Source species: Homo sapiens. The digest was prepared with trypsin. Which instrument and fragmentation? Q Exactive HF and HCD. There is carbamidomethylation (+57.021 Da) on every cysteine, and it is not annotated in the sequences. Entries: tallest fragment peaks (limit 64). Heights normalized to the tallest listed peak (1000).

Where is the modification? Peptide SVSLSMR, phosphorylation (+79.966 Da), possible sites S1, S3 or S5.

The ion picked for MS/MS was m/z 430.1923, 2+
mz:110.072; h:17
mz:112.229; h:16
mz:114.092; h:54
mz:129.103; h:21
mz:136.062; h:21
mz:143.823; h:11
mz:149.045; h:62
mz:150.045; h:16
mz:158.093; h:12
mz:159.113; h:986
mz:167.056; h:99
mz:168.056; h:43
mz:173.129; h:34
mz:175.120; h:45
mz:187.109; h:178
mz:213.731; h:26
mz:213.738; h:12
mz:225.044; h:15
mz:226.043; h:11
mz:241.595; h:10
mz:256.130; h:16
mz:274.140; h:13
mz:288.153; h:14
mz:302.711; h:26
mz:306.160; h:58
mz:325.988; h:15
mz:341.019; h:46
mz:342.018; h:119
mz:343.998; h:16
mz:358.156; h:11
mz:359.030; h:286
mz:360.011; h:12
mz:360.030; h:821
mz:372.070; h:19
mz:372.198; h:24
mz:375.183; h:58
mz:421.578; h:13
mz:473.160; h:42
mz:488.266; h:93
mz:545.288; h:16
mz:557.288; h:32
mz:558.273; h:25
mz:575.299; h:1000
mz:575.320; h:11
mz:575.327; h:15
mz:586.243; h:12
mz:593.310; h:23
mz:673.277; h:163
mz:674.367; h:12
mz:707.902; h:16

The fragment evidence, b3 at 274.140, y3 at 473.160 and y4 at 586.243, agrees with S5 but not with S3. The evidence from b2 at 187.109, y3 at 473.160 and y5 at 673.277 fits S5 and not S1. Modification site S5, peptide SVSLS[Phospho]MR.

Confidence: confident
What each peak is:
175.120 y1
306.160 y2
473.160 y3
586.243 y4
673.277 y5
187.109 b2
274.140 b3
158.093 y1-NH3
375.183 y3-H3PO4
488.266 y4-H3PO4
575.299 y5-H3PO4
288.153 y5-H3PO4++
674.367 y6-H3PO4
256.130 b3-H2O
159.113 a2